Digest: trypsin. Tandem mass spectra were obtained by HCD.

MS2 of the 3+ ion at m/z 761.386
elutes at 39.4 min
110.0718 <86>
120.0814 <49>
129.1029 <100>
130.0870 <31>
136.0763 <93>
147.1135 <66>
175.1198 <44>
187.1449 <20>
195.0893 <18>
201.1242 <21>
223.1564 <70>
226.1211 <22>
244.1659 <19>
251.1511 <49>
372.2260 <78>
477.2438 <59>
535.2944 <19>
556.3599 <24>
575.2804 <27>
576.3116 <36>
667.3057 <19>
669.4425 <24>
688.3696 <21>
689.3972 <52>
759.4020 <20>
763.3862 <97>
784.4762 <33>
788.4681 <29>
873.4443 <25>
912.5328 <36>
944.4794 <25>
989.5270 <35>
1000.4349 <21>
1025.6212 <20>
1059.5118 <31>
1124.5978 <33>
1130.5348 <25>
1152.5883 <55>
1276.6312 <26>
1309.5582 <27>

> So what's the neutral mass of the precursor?
The expression (m/z − 1.00728) × 3 evaluates to 2281.136 Da.

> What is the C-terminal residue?
K (lysine).

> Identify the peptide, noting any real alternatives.
HIAEDTFGEEQLQDIGRPVK, probability 99%

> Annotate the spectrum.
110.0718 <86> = Imm-H
120.0814 <49> = Imm-F
129.1029 <100> = y1-H2O
130.0870 <31> = y1-NH3
136.0763 <93> = ?
147.1135 <66> = y1
175.1198 <44> = ?
187.1449 <20> = ?
195.0893 <18> = ?
201.1242 <21> = ?
223.1564 <70> = a2
226.1211 <22> = b4²⁺
244.1659 <19> = ?
251.1511 <49> = b2
372.2260 <78> = ?
477.2438 <59> = ?
535.2944 <19> = ?
556.3599 <24> = y5
575.2804 <27> = ?
576.3116 <36> = ?
667.3057 <19> = b6
669.4425 <24> = y6
688.3696 <21> = ?
689.3972 <52> = ?
759.4020 <20> = ?
763.3862 <97> = ?
784.4762 <33> = y7
788.4681 <29> = ?
873.4443 <25> = ?
912.5328 <36> = y8
944.4794 <25> = ?
989.5270 <35> = ?
1000.4349 <21> = b9
1025.6212 <20> = y9
1059.5118 <31> = b19-H2O²⁺
1124.5978 <33> = ?
1130.5348 <25> = ?
1152.5883 <55> = ?
1276.6312 <26> = ?
1309.5582 <27> = ?

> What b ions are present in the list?
b2, b4, b6 and b9.

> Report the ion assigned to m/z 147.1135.
The peak at m/z 147.1135 is the ion y1, which here means the last residue (K), charge 1+.

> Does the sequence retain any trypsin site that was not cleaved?
None present.